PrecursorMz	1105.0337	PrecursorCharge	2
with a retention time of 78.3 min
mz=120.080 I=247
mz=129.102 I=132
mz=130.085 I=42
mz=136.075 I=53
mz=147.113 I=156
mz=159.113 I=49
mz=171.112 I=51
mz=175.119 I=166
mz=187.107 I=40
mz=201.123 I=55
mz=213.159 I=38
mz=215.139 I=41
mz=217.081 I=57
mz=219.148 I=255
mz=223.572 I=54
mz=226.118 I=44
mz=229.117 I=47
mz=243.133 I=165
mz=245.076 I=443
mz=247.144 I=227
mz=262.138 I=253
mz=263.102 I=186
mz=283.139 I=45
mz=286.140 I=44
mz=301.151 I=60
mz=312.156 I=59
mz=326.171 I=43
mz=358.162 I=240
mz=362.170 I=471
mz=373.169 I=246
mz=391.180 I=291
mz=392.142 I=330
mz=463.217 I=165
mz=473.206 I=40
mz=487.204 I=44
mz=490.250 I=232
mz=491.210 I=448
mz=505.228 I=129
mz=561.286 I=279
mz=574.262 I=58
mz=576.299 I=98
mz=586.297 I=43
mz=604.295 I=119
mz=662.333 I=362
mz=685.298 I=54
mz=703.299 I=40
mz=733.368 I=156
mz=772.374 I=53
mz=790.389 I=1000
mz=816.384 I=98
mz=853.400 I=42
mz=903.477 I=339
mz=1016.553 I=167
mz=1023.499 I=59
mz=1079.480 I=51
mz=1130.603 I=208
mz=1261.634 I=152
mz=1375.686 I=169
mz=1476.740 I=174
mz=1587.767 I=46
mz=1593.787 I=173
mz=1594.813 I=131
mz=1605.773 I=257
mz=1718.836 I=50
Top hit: VFDEIETNMNLIGATAVEDK
Probability: 0.99
Competing matches: none found
Molecular formula: C95H153N23O35S
Precursor mass error: -4.1 ppm
Bonds covered: 18 of 19
Source protein: Phospholipid-transporting ATPase 11C (Atp11c, Q9QZW0)
Species: Mus musculus
Precursor neutral mass: 2208.053 Da
Residues whose order the peaks leave open: V1-F2
Identified fragments:
120.080,imm(F)
129.102,y1-18
130.085,y1-17
147.113,y1
171.112,internal-IG
201.123,internal-VE-28
215.139,internal-EI-28
217.081,internal-DE-28
219.148,a2
229.117,internal-VE
243.133,internal-EI
245.076,internal-DE
247.144,b2
262.138,y2
263.102,internal-FD
301.151,internal-GATA
358.162,internal-DEI
362.170,b3
373.169,y3-18
391.180,y3
392.142,internal-FDE
463.217,a4
473.206,b4-18
487.204,internal-DEIE
490.250,y4
491.210,b4
505.228,internal-FDEI
561.286,y5
576.299,a5
604.295,b5
662.333,y6
733.368,y7
772.374,y8-18
790.389,y8
816.384,b7-18
903.477,y9
1016.553,y10
1079.480,b9
1130.603,y11
1261.634,y12
1375.686,y13
1476.740,y14
1587.767,y15-18
1605.773,y15

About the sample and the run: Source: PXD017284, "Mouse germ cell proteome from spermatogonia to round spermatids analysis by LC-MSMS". In terms of species, the sample is from Mus musculus. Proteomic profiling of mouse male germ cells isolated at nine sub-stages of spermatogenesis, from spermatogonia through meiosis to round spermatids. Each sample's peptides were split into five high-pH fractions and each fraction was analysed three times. Conditions of this sample: material: male germ cells; fraction: fraction 2. The digest was prepared with trypsin. The spectra come from Q Exactive HF, and fragmentation was by HCD.